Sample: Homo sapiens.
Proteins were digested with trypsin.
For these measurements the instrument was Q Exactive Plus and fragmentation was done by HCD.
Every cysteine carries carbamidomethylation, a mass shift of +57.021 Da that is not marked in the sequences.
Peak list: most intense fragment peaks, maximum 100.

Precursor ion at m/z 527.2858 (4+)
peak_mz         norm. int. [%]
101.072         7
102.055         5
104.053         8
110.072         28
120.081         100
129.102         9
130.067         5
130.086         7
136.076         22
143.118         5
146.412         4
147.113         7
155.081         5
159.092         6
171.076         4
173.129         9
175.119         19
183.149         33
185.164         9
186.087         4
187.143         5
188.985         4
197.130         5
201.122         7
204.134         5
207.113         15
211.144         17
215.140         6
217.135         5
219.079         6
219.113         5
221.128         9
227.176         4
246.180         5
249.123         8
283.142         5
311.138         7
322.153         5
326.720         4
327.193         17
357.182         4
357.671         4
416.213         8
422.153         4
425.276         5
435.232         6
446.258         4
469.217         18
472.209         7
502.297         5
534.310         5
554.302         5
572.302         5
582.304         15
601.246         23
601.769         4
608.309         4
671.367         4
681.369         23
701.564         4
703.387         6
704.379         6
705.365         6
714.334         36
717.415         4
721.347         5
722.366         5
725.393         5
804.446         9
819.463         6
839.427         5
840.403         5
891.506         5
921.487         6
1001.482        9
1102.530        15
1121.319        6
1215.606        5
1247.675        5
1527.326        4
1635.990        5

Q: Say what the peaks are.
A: 175.119 is y1, 472.209 is y3, 601.246 is y4, 714.334 is y5, 357.671 is y5^2, 1001.482 is y8, 1102.530 is y9, 1215.606 is y10, 608.309 is y10^2, 819.463 is y14^2, 469.217 is b4, 582.304 is b5, 681.369 is b6, 891.506 is b8, 446.258 is b8^2, 704.379 is y12-H2O^2, 217.135 is a2, 173.129 is internal TV-CO, 183.149 is internal PI-CO, 187.143 is internal LT-CO, 197.130 is internal VP, 201.122 is internal TV, 211.144 is internal PI, 215.140 is internal LT, 227.176 is internal IL, 322.153 is internal PSH, 425.276 is internal PILT, 435.232 is internal PSHI, 102.055 is Imm-E, 110.072 is Imm-H, 120.081 is Imm-F

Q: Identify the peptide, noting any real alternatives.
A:
1. FPSHIVPILTSTVIECHR - high, 99%

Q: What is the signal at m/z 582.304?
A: m/z 582.304 is assigned as b5, that is, the first 5 residues (FPSHI), charge 1+.